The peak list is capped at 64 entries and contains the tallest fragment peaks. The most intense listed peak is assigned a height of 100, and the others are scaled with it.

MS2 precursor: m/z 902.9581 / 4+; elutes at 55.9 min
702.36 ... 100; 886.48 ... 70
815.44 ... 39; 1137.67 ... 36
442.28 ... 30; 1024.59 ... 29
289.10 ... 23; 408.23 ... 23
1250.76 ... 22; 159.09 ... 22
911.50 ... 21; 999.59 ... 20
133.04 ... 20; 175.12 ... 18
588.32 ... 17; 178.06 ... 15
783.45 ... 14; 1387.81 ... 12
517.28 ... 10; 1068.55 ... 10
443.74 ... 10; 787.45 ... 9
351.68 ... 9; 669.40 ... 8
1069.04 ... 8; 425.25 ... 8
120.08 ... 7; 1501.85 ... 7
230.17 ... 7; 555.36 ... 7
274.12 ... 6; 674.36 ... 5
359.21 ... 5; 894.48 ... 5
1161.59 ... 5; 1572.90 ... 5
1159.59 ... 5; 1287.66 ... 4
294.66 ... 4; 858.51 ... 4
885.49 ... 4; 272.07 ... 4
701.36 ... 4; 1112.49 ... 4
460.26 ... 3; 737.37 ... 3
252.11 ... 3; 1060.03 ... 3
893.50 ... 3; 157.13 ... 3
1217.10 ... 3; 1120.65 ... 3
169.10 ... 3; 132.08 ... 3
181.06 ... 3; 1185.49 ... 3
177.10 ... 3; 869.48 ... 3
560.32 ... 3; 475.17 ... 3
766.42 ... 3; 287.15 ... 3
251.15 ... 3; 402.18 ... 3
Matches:
* [TMT6plex]-ETGANLAIC[Carbamidomethyl]QWGFDDEANHLLLQNNLPAVR | 99%
Modifications: a TMT 6/10/11-plex tag on the N-terminus and carbamidomethylation on C9 | Error: -0.3 ppm | Share of listed intensity explained: 81% | Backbone bonds with an ion: 21 of 29 | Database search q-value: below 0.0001 | From protein: T-complex protein 1 subunit epsilon (CCT5, P48643) | Residues: 294-323 | Order not shown by the fragments: I8-C9, W11-E16, P27-V29
What each peak is:
175.12 → y1
442.28 → y4
555.36 → y5
669.40 → y6
783.45 → y7
911.50 → y8
1024.59 → y9
1137.67 → y10
1250.76 → y11
1387.81 → y12
1501.85 → y13
1572.90 → y14
1161.59 → y20(2+)
359.21 → b1
460.26 → b2
517.28 → b3
588.32 → b4
702.36 → b5
815.44 → b6
886.48 → b7
1159.59 → b9
1287.66 → b10
425.25 → y4-NH3
766.42 → y7-NH3
894.48 → y8-NH3
1120.65 → y10-NH3
1060.03 → y19-NH3(2+)
1217.10 → y21-NH3(2+)
560.32 → a4
674.36 → a5
787.45 → a6
169.10 → PA internal
251.15 → HL internal
252.11 → NH internal
274.12 → IC[Carbamidomethyl] internal
289.10 → C[Carbamidomethyl]Q internal
402.18 → IC[Carbamidomethyl]Q internal
475.17 → C[Carbamidomethyl]QW internal
120.08 → imm F
133.04 → imm C(cam)
159.09 → imm W
230.17 → tag ion

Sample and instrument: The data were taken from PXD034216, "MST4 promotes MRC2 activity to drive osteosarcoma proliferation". The sample analysed here came from Homo sapiens. The sample: strain: SaOS-2; material: osteosarcoma cells; tmt mix: MST4 overexpression and empty vector control, three replicates each. Protein cleavage by trypsin. Mass spectrometer Orbitrap Fusion, fragmentation HCD.